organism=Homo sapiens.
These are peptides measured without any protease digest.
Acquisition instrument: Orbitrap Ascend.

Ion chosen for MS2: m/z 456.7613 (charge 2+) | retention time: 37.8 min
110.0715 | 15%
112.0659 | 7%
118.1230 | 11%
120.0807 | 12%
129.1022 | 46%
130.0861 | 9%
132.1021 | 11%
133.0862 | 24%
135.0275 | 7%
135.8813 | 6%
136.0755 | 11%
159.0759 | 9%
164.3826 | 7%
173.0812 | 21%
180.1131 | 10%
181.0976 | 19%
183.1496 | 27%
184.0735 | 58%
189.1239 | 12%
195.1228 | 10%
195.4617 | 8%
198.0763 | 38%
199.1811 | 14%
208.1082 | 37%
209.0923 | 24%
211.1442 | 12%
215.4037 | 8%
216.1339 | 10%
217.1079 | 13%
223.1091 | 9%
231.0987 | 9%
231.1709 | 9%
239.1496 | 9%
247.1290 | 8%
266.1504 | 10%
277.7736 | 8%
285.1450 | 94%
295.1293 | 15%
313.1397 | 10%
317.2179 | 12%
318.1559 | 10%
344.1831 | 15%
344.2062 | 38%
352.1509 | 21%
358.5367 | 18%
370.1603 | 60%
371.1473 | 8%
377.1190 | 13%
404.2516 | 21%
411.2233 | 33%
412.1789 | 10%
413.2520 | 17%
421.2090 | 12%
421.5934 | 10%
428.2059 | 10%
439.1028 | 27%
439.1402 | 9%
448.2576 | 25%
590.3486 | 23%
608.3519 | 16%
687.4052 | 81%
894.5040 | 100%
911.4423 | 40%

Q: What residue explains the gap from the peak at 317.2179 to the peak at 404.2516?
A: A difference of 87.0337 is observed; it matches serine (S), residue mass 87.0320.

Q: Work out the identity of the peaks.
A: y1 at 132.10, y2 at 189.12, y3 at 317.22, y4 at 404.25, y6 at 590.35, y7 at 687.41, y7^2 at 344.21, b2-18 at 208.11, b2-17 at 209.09

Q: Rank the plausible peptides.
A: QPPSVSKGL
Probability correct: 0.99

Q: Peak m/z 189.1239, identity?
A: At m/z 189.1239: y2, corresponding to the last 2 residues (GL), charge 1+.

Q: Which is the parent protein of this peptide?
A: Immunoglobulin lambda variable 10-54 (IGLV10-54, A0A075B6I4), residues 25 to 33.